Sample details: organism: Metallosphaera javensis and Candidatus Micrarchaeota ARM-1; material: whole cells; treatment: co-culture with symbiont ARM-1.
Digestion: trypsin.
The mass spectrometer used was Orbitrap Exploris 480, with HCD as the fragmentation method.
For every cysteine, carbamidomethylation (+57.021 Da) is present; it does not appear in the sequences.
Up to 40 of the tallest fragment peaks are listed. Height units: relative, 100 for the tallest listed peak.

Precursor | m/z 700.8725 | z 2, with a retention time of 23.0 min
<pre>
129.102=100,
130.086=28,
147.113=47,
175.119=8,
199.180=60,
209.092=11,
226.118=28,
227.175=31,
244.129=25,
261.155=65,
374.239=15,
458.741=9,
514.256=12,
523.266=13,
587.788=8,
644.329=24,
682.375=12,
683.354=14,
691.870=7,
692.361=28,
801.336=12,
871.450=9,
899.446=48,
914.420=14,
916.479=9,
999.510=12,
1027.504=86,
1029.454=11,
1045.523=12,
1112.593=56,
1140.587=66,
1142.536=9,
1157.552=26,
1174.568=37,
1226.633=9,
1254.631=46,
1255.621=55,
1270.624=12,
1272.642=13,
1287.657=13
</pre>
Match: unknown
Observed mass: 1399.730 Da